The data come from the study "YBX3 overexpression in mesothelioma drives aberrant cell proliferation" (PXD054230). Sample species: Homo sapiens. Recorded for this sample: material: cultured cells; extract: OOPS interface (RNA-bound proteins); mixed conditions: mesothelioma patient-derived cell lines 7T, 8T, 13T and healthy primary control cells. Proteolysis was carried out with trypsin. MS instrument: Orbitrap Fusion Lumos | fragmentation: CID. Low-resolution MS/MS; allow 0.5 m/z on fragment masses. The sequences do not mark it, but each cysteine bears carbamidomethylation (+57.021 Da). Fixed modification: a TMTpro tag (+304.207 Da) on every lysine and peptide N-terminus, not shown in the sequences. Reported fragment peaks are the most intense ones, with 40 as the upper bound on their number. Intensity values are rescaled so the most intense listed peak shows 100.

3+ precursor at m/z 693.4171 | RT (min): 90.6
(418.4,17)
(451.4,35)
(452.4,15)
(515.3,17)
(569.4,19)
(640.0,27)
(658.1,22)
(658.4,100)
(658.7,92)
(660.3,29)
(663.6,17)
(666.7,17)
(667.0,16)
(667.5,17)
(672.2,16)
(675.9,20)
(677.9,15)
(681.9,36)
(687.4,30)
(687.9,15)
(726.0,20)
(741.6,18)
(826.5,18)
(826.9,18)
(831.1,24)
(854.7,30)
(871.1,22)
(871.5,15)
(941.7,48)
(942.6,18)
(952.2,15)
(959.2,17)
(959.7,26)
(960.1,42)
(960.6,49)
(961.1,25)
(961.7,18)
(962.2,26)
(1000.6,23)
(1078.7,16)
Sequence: LPTGAQQHSILLLLNR
P(correct): 99%
Chemical formula: C87[13C]7H161N25[15N]2O25
Theoretical neutral mass: 2077.2332 Da
Precursor mass error: -1.8 ppm
Explained intensity: 26%
Cleavages seen: 6 of 15
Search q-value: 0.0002
Protein match: General transcription factor 3C polypeptide 1 (GTF3C1, Q12789)
Precursor neutral mass: 2077.229 Da
Stretches of unproven order: P2-Q7, L12-R16
Fragment annotation:
* 741.6 = y6
* 854.7 = y7
* 941.7 = y8
* 1078.7 = y9
* 831.1 = y15++
* 418.4 = b1
* 1000.6 = b7
* 569.4 = b8++
* 726.0 = b11++
* 515.3 = y4 or b2
* 687.4 = parent-H2O+++
* 942.6 = y8 M+1